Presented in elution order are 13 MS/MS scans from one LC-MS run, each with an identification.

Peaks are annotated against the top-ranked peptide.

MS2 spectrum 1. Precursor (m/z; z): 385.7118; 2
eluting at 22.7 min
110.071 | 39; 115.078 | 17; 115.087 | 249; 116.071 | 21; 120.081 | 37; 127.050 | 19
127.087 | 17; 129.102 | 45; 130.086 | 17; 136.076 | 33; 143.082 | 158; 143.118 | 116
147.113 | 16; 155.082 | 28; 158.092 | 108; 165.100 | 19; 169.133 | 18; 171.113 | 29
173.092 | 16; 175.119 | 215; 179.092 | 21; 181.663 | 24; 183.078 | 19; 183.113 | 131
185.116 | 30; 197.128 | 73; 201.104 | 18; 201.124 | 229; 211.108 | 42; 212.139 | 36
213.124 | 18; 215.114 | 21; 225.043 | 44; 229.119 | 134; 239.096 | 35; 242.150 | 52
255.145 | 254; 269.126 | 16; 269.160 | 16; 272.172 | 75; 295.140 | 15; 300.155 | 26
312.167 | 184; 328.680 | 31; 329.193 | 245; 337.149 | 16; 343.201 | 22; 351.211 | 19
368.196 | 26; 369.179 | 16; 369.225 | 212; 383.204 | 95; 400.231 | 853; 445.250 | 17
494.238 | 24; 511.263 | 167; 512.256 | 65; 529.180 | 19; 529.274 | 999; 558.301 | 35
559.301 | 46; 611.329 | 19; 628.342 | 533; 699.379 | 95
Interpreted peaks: 175.119 -> y1 | 272.172 -> y2 | 329.193 -> y3 | 400.231 -> y4 | 529.274 -> y5 | 628.342 -> y6 | 699.379 -> y7 | 143.082 -> b2 | 242.150 -> b3 | 158.092 -> y1-NH3 | 255.145 -> y2-NH3 | 312.167 -> y3-NH3 | 383.204 -> y4-NH3 | 511.263 -> y5-H2O | 115.087 -> a2 | 127.087 -> internal GP-CO | 143.118 -> internal AV-CO | 155.082 -> internal GP | 171.113 -> internal AV | 201.124 -> internal VE-CO | 211.108 -> internal VE-H2O | 229.119 -> internal VE | 300.155 -> internal AVE
Match: AAVEAGPR, probability 0.99
Calculated monoisotopic mass: 769.4083 Da | Species: Mycobacterium tuberculosis | Order not fixed by the main ion series: none

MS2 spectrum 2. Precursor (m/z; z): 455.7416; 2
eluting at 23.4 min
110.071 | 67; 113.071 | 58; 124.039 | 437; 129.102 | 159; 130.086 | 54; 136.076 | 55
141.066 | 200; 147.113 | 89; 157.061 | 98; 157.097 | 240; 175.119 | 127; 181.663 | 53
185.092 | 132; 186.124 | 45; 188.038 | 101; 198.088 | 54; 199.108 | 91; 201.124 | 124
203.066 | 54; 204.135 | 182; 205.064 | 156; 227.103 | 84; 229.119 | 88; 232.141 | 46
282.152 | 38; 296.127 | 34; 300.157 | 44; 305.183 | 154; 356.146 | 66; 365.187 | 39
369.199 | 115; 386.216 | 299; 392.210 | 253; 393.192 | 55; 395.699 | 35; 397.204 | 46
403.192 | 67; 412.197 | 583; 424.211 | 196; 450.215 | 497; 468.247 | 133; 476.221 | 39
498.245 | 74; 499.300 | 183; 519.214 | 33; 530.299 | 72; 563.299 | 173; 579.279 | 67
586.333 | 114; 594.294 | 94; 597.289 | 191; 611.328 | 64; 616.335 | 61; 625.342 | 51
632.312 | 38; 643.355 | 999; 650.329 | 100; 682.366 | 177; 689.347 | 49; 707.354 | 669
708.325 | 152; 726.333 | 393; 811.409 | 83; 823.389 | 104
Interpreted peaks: 175.119 -> y1 | 232.141 -> y2 | 369.199 -> y3 | 498.245 -> y4 | 611.328 -> y5 | 682.366 -> y6 | 811.409 -> y7 | 229.119 -> b2 | 300.157 -> b3 | 397.204 -> y7-H2O(2+) | 201.124 -> a2 | 110.071 -> H immonium
Match: VEALEHGR, probability 0.90
Calculated monoisotopic mass: 909.4668 Da | Species: Mycobacterium tuberculosis | Order not fixed by the main ion series: none
Probable co-eluting peptide: SPEEYTGK/2 at m/z 455.71, with 147.113 -> y1 | 185.092 -> b2 | 204.135 -> y2 | 305.183 -> y3 | 468.247 -> y4 | 597.289 -> y5 | 726.333 -> y6 | 823.389 -> y7

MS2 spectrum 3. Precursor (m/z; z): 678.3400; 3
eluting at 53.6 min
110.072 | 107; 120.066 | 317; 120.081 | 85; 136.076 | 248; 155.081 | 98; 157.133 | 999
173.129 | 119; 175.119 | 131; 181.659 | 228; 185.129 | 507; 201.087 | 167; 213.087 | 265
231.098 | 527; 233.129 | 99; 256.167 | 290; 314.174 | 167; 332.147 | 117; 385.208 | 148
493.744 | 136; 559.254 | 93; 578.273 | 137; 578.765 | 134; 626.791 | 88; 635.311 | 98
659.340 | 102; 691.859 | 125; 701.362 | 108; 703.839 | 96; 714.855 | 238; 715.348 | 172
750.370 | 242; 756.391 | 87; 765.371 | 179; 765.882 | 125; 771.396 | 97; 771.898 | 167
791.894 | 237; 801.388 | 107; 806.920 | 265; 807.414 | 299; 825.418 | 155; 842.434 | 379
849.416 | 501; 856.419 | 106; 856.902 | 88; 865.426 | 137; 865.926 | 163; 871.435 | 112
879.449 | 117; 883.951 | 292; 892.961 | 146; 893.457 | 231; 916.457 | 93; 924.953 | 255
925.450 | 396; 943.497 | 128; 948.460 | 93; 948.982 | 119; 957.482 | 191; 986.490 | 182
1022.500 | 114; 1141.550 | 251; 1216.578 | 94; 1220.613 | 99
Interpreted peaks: 120.066 -> y1 | 1141.550 -> y12 | 703.839 -> y15(2+) | 924.953 -> y19(2+) | 185.129 -> b2 | 256.167 -> b3 | 385.208 -> b4 | 771.396 -> b16(2+) | 806.920 -> b17(2+) | 842.434 -> b18(2+) | 892.961 -> b19(2+) | 957.482 -> b20(2+) | 231.098 -> y2-H2O | 332.147 -> y3-H2O | 883.951 -> b19-H2O(2+) | 948.460 -> b20-H2O(2+) | 948.982 -> b20-NH3(2+) | 157.133 -> a2 | 201.087 -> internal AE | 314.174 -> internal LAE | 110.072 -> H immonium | 771.898 -> b16(2+) M+1 | 893.457 -> b19(2+) M+1 | 925.450 -> y19(2+) M+1
Match: ALAELEAGHGNRPPAGAATET, probability 0.99
Calculated monoisotopic mass: 2031.9974 Da | Species: Mycobacterium tuberculosis | Order not fixed by the main ion series: A1-L2, L5-E6, A7-H9, G10-G16

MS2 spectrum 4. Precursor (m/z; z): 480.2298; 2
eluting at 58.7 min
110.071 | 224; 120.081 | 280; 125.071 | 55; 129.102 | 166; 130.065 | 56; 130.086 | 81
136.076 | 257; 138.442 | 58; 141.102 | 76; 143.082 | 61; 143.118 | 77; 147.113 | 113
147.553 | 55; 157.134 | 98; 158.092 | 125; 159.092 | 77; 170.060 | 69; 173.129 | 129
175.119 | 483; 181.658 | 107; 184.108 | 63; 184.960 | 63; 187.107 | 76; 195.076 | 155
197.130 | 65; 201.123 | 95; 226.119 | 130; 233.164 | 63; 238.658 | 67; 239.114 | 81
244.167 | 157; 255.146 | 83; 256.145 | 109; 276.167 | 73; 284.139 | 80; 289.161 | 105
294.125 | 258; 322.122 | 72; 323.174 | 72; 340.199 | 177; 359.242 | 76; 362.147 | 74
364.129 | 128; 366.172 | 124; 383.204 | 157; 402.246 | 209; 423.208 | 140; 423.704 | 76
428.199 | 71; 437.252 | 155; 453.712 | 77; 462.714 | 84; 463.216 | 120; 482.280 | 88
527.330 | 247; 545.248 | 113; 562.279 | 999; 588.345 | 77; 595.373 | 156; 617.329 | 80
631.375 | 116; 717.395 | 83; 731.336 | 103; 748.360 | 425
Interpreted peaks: 175.119 -> y1 | 289.161 -> y2 | 402.246 -> y3 | 562.279 -> y4 | 748.360 -> y5 | 423.208 -> y6(2+) | 158.092 -> y1-NH3 | 545.248 -> y4-NH3 | 731.336 -> y5-NH3 | 366.172 -> y5-NH3(2+) | 195.076 -> b2-NH3 | 184.108 -> a2 | 159.092 -> W immonium
Match: NPWC(cam)LNR, probability 0.99
Calculated monoisotopic mass: 958.4443 Da | Species: Mycobacterium tuberculosis | Order not fixed by the main ion series: none

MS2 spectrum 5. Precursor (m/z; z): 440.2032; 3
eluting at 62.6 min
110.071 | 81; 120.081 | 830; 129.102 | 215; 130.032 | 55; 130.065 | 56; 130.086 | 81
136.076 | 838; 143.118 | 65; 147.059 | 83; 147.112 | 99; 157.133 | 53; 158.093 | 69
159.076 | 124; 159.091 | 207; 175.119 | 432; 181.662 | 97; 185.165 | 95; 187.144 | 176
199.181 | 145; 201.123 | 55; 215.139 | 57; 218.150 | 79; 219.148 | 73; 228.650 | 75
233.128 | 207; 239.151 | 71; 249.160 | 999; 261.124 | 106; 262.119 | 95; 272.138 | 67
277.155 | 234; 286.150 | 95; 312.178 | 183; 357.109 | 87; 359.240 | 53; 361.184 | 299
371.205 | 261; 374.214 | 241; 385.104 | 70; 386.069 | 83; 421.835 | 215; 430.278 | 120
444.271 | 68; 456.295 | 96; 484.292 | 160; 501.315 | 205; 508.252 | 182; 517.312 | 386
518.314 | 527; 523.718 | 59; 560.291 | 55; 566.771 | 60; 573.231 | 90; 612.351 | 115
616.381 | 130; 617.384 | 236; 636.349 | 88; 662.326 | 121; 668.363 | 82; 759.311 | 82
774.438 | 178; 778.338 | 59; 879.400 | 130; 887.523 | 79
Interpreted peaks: 175.119 -> y1 | 374.214 -> y3 | 560.291 -> y4 | 566.771 -> y8(2+) | 573.231 -> b5 | 759.311 -> b6 | 158.093 -> y1-NH3 | 286.150 -> y2-NH3 | 272.138 -> y4-NH3(2+) | 159.076 -> a2 | 159.091 -> W immonium
Match: DADRDWWAQR, probability 0.90
Calculated monoisotopic mass: 1317.5850 Da | Species: Mycobacterium tuberculosis | Order not fixed by the main ion series: D1-A2, D3-D5, A8-Q9
Probable co-eluting peptide: VRDLQPYIGKEIEAK/4 at m/z 440.50, with 147.112 -> y1 | 218.150 -> y2 | 371.205 -> b3 | 484.292 -> b4 | 612.351 -> b5 | 774.438 -> y7 | 887.523 -> y8

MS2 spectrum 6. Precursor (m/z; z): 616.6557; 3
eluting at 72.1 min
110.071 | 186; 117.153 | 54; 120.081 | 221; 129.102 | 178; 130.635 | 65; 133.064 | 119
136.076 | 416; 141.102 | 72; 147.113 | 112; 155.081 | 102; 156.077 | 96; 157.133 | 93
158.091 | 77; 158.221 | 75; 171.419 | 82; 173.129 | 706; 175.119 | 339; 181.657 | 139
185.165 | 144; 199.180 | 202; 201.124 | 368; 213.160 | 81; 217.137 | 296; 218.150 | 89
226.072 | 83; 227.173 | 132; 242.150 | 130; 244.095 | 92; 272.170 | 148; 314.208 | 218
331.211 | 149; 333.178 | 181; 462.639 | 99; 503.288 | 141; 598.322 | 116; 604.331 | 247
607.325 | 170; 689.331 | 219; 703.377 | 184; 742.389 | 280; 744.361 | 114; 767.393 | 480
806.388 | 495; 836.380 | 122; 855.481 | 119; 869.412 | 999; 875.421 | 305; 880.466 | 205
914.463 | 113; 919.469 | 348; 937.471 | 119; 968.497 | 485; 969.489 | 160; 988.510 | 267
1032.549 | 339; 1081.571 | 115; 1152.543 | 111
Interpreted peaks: 147.113 -> y1 | 218.150 -> y2 | 333.178 -> y3 | 503.288 -> y5 | 604.331 -> y6 | 767.393 -> y7 | 880.466 -> y8 | 869.412 -> b9 | 968.497 -> b10 | 1081.571 -> b11 | 129.102 -> y1-H2O | 201.124 -> y2-NH3 | 244.095 -> internal GAD | 136.076 -> Y immonium
Match: RPAEATGADVIYTAVDAK, probability 0.90
Calculated monoisotopic mass: 1846.9425 Da | Species: Mycobacterium tuberculosis | Order not fixed by the main ion series: R1-D9, A14-V15
Probable co-eluting peptide: MLLGDGTVDGVR/2 at m/z 616.82, with 175.119 -> y1 | 331.211 -> y3 | 703.377 -> y7 | 875.421 -> y9 | 988.510 -> y10

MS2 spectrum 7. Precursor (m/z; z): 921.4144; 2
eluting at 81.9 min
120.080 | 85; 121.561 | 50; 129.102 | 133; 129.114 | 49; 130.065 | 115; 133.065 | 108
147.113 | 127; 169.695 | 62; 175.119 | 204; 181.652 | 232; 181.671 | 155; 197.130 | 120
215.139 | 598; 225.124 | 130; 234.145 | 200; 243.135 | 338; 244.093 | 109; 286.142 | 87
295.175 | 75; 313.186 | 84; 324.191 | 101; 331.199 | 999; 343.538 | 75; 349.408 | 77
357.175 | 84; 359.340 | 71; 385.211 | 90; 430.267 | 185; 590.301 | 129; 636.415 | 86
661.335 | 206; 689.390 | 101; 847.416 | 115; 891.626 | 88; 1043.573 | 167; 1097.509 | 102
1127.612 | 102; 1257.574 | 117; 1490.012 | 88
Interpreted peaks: 147.113 -> y1 | 234.145 -> y2 | 331.199 -> y3 | 430.267 -> y4 | 590.301 -> y5 | 661.335 -> y6 | 847.416 -> y7 | 1097.509 -> y9 | 243.135 -> b2 | 129.102 -> y1-H2O | 313.186 -> y3-H2O | 225.124 -> b2-H2O | 324.191 -> b3-H2O | 215.139 -> a2 | 197.130 -> internal VP | 244.093 -> internal GGE
Match: ELVGGEC(cam)SYWAC(cam)VPSK, probability 0.99
Calculated monoisotopic mass: 1840.8124 Da | Species: Mycobacterium tuberculosis | Order not fixed by the main ion series: E1-L2, V3-C7, S8-Y9

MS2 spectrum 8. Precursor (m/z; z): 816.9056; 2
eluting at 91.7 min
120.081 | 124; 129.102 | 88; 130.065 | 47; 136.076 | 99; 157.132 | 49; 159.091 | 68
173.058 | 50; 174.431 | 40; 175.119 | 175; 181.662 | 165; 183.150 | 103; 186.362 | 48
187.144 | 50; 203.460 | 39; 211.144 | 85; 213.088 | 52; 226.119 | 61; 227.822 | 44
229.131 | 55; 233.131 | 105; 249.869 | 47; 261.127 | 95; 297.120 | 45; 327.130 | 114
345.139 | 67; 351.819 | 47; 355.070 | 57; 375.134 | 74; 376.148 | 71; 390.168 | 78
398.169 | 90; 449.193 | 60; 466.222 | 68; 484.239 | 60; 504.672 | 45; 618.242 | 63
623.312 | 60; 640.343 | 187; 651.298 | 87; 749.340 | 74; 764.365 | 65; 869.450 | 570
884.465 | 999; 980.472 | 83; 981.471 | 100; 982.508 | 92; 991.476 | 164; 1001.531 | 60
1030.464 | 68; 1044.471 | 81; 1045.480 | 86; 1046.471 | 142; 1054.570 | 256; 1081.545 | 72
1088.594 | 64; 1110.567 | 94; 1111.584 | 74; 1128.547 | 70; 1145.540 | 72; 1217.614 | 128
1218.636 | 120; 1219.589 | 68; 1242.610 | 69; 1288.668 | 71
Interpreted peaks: 175.119 -> y1 | 640.343 -> y6 | 884.465 -> y8 | 1054.570 -> y10 | 1217.614 -> y11 | 1288.668 -> y12 | 345.139 -> b3 | 749.340 -> b7 | 623.312 -> y6-NH3 | 327.130 -> b3-H2O | 398.169 -> b4-H2O | 618.242 -> b6-H2O | 120.081 -> F immonium | 136.076 -> Y immonium
Match: ESQAYGIPFPPVGDR, probability 0.90
Calculated monoisotopic mass: 1631.7944 Da | Species: Mycobacterium tuberculosis | Order not fixed by the main ion series: E1-Q3, G6-I7, P8-F9, P10-D14

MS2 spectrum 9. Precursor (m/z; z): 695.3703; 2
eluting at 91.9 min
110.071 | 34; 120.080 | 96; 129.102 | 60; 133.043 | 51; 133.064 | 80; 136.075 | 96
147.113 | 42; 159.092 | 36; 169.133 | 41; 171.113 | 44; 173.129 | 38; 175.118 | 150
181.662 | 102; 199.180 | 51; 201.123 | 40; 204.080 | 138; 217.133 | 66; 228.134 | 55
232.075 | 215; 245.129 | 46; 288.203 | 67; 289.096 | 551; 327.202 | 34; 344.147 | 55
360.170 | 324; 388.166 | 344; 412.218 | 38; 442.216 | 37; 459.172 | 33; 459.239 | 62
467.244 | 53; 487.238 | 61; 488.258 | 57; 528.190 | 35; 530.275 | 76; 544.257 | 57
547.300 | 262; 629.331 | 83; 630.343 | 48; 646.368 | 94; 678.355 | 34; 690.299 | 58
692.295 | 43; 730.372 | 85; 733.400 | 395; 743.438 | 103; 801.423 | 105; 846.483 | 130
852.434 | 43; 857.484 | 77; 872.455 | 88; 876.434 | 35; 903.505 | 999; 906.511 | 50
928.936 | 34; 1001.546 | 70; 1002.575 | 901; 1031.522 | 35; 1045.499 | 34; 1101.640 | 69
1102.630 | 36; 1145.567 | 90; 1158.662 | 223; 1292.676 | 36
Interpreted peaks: 175.118 -> y1 | 547.300 -> y5 | 646.368 -> y6 | 733.400 -> y7 | 846.483 -> y8 | 903.505 -> y9 | 1002.575 -> y10 | 1101.640 -> y11 | 1158.662 -> y12 | 232.075 -> b2 | 289.096 -> b3 | 388.166 -> b4 | 487.238 -> b5 | 544.257 -> b6 | 530.275 -> y5-NH3 | 133.043 -> a1 | 204.080 -> a2 | 360.170 -> a4 | 459.239 -> a5 | 171.113 -> internal GI | 173.129 -> internal IS-CO | 201.123 -> internal IS | 217.133 -> internal PF-CO | 228.134 -> internal AGV | 245.129 -> internal PF | 327.202 -> internal AGVV | 120.080 -> F immonium
Match: C(cam)AGVVGISVPFAGR, probability 0.99
Calculated monoisotopic mass: 1388.7235 Da | Species: Mycobacterium tuberculosis | Order not fixed by the main ion series: C1-A2, P10-G13

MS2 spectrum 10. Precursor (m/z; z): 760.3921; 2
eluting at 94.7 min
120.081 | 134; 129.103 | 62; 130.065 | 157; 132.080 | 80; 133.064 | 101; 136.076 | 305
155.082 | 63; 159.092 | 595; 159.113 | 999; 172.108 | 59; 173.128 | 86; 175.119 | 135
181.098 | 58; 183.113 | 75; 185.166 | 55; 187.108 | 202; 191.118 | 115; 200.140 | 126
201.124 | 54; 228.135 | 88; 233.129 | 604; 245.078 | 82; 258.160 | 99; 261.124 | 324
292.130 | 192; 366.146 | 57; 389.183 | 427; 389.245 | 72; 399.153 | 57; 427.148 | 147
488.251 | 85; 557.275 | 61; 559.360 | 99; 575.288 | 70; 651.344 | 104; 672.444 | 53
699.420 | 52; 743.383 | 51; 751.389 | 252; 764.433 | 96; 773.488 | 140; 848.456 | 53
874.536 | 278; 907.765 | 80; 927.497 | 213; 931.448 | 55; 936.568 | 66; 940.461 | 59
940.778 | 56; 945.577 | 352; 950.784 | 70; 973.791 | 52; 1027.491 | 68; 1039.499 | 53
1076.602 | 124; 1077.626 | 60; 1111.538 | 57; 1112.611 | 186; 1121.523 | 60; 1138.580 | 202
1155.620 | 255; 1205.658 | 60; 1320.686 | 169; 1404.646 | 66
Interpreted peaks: 175.119 -> y1 | 389.245 -> y3 | 559.360 -> y5 | 672.444 -> y6 | 773.488 -> y7 | 874.536 -> y8 | 945.577 -> y9 | 1076.602 -> y10 | 1205.658 -> y11 | 1320.686 -> y12 | 258.160 -> y2-H2O | 427.148 -> b4-NH3 | 172.108 -> a2 | 751.389 -> p-H2O(2+)
Match: QADEMATTIAVLTR, probability 0.99
Calculated monoisotopic mass: 1518.7712 Da | Species: Mycobacterium tuberculosis | Order not fixed by the main ion series: Q1-A2, A10-V11, L12-T13

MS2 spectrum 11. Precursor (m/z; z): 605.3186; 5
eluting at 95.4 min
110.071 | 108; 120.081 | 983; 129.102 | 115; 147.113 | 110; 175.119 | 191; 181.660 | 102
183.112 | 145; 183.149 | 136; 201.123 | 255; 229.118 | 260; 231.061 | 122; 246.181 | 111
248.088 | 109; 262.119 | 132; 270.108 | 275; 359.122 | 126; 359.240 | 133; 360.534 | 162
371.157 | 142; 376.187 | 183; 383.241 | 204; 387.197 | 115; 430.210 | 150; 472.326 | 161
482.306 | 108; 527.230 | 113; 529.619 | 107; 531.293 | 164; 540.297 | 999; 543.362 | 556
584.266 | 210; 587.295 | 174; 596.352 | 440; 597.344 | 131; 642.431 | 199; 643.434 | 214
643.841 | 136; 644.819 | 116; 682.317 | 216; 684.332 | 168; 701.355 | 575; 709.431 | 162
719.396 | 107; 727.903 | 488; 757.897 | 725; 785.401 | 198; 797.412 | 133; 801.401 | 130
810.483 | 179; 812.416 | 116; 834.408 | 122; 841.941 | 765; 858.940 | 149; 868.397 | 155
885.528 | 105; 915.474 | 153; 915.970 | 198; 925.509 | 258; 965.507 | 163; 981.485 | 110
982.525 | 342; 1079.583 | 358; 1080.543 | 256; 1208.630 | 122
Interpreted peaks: 147.113 -> y1 | 246.181 -> y2 | 383.241 -> y3 | 482.306 -> y4 | 596.352 -> y5 | 709.431 -> y6 | 810.483 -> y7 | 925.509 -> y8 | 982.525 -> y9 | 1079.583 -> y10 | 540.297 -> y10(2+) | 360.534 -> y10(3+) | 229.118 -> b2 | 376.187 -> b3 | 643.841 -> b11(2+) | 701.355 -> b12(2+) | 757.897 -> b13(2+) | 841.941 -> b15(2+) | 915.474 -> b16(2+) | 129.102 -> y1-H2O | 965.507 -> y9-NH3 | 531.293 -> y10-H2O(2+) | 1208.630 -> y22-NH3(2+) | 797.412 -> b7-H2O | 201.123 -> a2 | 262.119 -> internal FN | 270.108 -> internal PGD | 371.157 -> internal PGDT | 430.210 -> internal PAFN | 684.332 -> internal PSLRDD | 110.071 -> H immonium | 120.081 -> F immonium | 915.970 -> b16(2+) M+1
Match: LDFVDKPSLRDDIPAFNPGDTINVHVK, probability 0.99
Calculated monoisotopic mass: 3021.5560 Da | Species: Mycobacterium tuberculosis | Order not fixed by the main ion series: L1-D2, V4-D11, P14-A15
Probable co-eluting peptide: DDQPLADTANQVALAIR/3 at m/z 604.32, with 175.119 -> y1 | 231.061 -> b2 | 359.122 -> b3 | 359.240 -> y3 | 472.326 -> y4 | 543.362 -> y5 | 642.431 -> y6

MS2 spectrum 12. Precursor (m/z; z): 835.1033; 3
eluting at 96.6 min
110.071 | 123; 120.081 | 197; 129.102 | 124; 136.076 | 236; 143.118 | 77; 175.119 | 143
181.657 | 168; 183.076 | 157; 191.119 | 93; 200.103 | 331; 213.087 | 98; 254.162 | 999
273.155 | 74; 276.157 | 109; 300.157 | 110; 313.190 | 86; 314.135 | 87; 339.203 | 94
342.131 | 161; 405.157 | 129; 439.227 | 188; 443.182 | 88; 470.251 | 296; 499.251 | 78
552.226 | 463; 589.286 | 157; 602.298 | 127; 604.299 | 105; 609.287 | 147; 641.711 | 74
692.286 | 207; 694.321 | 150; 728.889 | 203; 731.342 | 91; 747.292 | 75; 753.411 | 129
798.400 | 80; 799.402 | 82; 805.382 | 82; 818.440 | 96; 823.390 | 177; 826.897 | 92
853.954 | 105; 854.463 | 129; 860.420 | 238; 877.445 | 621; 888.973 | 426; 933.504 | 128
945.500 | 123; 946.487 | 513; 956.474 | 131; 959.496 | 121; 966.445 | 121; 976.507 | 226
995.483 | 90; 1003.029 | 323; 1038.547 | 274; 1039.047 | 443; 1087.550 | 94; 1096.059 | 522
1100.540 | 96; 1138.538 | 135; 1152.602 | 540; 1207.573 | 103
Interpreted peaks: 175.119 -> y1 | 945.500 -> y9 | 753.411 -> y14(2+) | 888.973 -> y17(2+) | 946.487 -> y18(2+) | 1003.029 -> y19(2+) | 1038.547 -> y20(2+) | 1096.059 -> y21(2+) | 1152.602 -> y22(2+) | 200.103 -> b2 | 313.190 -> b3 | 499.251 -> b5 | 798.400 -> b8 | 1087.550 -> y21-NH3(2+) | 183.076 -> b2-NH3 | 300.157 -> internal LDA | 110.071 -> H immonium | 799.402 -> b8 M+1 | 1039.047 -> y20(2+) M+1
Match: AQLDALDAAERPGHLASAIADEIR, probability 0.90
Calculated monoisotopic mass: 2502.2827 Da | Species: Mycobacterium tuberculosis | Order not fixed by the main ion series: A1-Q2, A9-E10, R11-L15, A16-I23

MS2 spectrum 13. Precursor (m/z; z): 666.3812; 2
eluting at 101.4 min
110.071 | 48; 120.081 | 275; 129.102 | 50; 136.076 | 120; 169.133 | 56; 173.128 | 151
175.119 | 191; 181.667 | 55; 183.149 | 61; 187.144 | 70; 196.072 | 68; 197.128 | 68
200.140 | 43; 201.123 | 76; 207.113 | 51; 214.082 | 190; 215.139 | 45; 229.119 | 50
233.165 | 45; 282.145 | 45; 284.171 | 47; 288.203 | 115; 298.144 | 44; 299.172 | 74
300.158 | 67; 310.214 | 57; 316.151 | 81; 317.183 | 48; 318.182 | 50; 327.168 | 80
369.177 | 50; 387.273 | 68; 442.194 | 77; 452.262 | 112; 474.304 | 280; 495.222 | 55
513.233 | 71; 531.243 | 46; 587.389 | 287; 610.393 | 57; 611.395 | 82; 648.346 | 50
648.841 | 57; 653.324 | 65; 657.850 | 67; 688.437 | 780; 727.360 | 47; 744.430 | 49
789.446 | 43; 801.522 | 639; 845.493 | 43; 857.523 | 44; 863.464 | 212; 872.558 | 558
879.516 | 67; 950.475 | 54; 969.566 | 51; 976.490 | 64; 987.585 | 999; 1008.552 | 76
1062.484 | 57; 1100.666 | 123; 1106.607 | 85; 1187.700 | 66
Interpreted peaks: 175.119 -> y1 | 288.203 -> y2 | 387.273 -> y3 | 474.304 -> y4 | 587.389 -> y5 | 688.437 -> y6 | 801.522 -> y7 | 872.558 -> y8 | 987.585 -> y9 | 1100.666 -> y10 | 1187.700 -> y11 | 531.243 -> b6 | 969.566 -> y9-H2O | 214.082 -> b3-H2O | 327.168 -> b4-H2O | 442.194 -> b5-H2O | 513.233 -> b6-H2O | 727.360 -> b8-H2O | 173.128 -> internal SL-CO | 187.144 -> internal LT-CO | 197.128 -> internal LT-H2O | 201.123 -> internal SL | 215.139 -> internal LT | 229.119 -> internal LD | 300.158 -> internal LDA | 316.151 -> internal SLD
Match: GSSLDALTLSVLR, probability 0.99
Calculated monoisotopic mass: 1330.7456 Da | Species: Mycobacterium tuberculosis | Order not fixed by the main ion series: G1-S2

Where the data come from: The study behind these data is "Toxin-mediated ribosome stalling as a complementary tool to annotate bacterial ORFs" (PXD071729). Sample: Mycobacterium tuberculosis H37Rv. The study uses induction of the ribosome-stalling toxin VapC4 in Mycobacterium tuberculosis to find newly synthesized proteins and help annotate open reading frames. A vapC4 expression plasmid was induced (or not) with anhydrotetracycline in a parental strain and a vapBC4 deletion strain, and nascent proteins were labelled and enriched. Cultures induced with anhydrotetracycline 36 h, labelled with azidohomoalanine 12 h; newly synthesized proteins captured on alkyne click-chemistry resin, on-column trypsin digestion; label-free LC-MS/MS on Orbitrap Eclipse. Digest: trypsin. Recorded on Orbitrap Eclipse.